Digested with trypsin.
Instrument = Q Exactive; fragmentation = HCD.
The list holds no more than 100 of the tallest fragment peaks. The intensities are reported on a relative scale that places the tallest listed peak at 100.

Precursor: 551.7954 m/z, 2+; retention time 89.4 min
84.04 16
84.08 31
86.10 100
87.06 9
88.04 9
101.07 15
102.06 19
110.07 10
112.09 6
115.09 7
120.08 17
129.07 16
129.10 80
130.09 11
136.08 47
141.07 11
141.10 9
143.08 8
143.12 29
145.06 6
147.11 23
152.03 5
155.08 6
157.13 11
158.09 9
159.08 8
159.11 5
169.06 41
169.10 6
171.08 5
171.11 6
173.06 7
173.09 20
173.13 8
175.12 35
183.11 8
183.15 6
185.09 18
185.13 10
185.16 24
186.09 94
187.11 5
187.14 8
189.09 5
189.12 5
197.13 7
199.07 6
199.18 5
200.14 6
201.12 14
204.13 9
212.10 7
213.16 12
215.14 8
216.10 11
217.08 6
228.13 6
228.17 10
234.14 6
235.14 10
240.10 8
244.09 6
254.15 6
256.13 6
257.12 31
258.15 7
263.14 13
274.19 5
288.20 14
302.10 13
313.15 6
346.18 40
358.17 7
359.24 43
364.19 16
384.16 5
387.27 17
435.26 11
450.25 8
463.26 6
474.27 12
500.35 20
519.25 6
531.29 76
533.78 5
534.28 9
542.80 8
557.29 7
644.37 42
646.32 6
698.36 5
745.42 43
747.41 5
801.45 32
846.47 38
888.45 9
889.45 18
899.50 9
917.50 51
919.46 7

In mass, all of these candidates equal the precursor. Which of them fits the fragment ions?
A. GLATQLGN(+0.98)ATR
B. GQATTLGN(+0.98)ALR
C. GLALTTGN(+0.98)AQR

Answer: B (GQATTLGN(+0.98)ALR). The matched b and y ions number 3 for A, 12 for B and 2 for C.

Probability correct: 0.99
Peak identities:
m/z 175.12: y1
m/z 288.20: y2
m/z 359.24: y3
m/z 474.27: y4
m/z 531.29: y5
m/z 644.37: y6
m/z 745.42: y7
m/z 846.47: y8
m/z 917.50: y9
m/z 186.09: b2
m/z 257.12: b3
m/z 358.17: b4
m/z 899.50: y9-H2O
m/z 450.25: y9-H2O(2+)
m/z 169.06: b2-NH3
m/z 240.10: b3-NH3
m/z 158.09: a2
m/z 542.80: parent-H2O(2+)
m/z 143.12: internal LG-CO
m/z 145.06: internal GN(+0.98)-CO
m/z 155.08: internal AT-H2O
m/z 157.13: internal AL-CO
m/z 171.11: internal LG
m/z 173.06: internal GN(+0.98)
m/z 173.09: internal AT
m/z 185.13: internal AL
m/z 187.14: internal TL-CO
m/z 197.13: internal TL-H2O
m/z 215.14: internal TL
m/z 244.09: internal GN(+0.98)A
m/z 84.04: imm Q-NH3
m/z 86.10: imm L/I
m/z 101.07: imm Q
m/z 112.09: imm R-NH3